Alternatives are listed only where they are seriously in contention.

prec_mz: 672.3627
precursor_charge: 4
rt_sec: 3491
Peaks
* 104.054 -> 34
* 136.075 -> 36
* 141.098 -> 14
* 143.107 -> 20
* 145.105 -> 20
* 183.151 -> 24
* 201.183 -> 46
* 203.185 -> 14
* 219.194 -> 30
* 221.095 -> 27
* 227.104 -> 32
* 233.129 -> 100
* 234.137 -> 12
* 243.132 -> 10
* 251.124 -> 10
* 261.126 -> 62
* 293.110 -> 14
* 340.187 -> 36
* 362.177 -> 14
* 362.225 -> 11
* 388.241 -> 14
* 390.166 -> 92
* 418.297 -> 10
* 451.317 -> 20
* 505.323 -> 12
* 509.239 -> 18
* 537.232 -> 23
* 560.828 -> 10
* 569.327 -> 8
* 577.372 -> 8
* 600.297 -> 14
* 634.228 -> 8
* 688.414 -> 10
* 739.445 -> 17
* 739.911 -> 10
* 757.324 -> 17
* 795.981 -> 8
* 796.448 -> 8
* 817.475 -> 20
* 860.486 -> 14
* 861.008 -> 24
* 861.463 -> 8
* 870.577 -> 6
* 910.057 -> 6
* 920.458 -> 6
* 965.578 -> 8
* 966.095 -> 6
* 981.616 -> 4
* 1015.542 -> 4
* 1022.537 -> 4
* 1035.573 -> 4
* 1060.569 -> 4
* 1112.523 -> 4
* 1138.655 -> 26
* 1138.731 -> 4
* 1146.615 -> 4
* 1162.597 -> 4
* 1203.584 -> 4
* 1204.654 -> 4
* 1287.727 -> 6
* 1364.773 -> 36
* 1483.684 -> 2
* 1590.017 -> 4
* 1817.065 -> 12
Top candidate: (itraq8)-TNGK(itraq8)EPELLEPIPYEFMA [fairly high]
PTMs: an iTRAQ 8-plex tag on the N-terminus and an iTRAQ 8-plex tag on K4 | Mass error: +1.2 ppm | Matched intensity: 32% | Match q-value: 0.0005 | Source protein: Large ribosomal subunit protein eL21 (RPL21, P46778) | Residues: 143-160 | Taxon: Homo sapiens | Measured neutral mass: 2685.422 Da | Order not fixed by the main ion series: T1-K4, P6-E7, P11-I12, P13-F16, M17-A18
Fragment matches: 390.166 = internal PYE | 136.075 = imm. Y | 1364.773 = b7 | 340.187 = internal PEL | 104.054 = imm. M | 221.095 = y2 | 1138.655 = b5 | 757.324 = y6 | 860.486 = b10 2+ | 505.323 = b4 2+ | 560.828 = b5-H2O 2+ | 795.981 = b9 2+ | 965.578 = b12 2+

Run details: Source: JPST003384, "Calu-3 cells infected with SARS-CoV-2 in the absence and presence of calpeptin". Derived from Homo sapiens. Sample conditions: strain: Calu-3; material: cells. Peptides were produced with trypsin as the protease. Spectra were acquired on TripleTOF 5600.